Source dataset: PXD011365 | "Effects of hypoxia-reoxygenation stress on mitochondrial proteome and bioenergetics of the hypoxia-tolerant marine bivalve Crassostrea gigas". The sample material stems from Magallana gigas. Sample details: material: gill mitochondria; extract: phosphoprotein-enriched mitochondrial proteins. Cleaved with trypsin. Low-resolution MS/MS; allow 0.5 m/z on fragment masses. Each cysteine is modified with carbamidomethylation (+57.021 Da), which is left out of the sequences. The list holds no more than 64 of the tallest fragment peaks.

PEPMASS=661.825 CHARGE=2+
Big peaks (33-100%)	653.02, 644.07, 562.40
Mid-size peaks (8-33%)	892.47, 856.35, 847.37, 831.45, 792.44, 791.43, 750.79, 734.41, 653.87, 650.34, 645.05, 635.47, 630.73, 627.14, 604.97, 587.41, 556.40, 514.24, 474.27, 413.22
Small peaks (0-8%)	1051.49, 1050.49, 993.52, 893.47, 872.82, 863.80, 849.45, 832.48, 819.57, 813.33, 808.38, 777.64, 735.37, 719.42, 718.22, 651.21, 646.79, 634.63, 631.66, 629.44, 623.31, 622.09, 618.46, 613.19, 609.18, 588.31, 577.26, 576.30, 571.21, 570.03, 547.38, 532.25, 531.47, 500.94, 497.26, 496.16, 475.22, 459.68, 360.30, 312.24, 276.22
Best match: GGGTGTTGFLNNAR
Confidence in the match: 99%
PTMs: none
Chemical formula: C54H87N19O20
Bond coverage: 10 of 13
Observed mass: 1321.635 Da
Residues the ladder does not order: N12-R14
Peak annotations:
312.24,b5-H2O
360.30,y3
413.22,b6-H2O
474.27,y4
475.22,y4 isotope
514.24,b7-H2O
532.25,b7
571.21,b8-H2O
576.30,y11++
587.41,y5
588.31,y5 isotope
604.97,y12++
653.02,p-H2O++
734.41,y6
735.37,y6 isotope
791.43,y7
792.44,y7 isotope
831.45,b10-H2O
832.48,b10-H2O isotope
849.45,b10
892.47,y8
893.47,y8 isotope
993.52,y9
1050.49,y10
1051.49,y10 isotope